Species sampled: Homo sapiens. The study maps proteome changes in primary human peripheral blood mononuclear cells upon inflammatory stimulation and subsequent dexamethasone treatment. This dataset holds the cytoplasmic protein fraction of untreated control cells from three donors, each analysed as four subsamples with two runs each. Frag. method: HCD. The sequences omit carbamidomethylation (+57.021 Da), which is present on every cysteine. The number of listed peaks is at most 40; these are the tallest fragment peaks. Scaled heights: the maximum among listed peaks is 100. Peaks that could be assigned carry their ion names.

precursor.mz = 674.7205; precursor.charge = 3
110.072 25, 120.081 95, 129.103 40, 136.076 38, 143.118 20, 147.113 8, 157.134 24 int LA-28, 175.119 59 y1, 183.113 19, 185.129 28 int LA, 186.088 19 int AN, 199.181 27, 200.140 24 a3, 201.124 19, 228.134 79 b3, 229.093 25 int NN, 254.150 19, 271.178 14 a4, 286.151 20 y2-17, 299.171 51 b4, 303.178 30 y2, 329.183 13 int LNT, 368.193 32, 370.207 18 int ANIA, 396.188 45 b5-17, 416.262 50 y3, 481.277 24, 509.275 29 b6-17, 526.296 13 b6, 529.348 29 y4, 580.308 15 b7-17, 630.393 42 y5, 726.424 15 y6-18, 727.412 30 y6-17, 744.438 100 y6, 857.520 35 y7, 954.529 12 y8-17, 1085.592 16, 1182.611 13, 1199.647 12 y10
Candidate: GGLANIAILNNNLNTLIQR, 0.99
Calculated monoisotopic mass: 2021.1382 Da; Error: +0.7 ppm; Explained intensity: 68%; Protein: HLA class II histocompatibility antigen, DP alpha 1 chain (HLA-DPA1, P20036); Protein positions: 89-107; Order taken from the database: G1-L3, N5-I6, A7-L9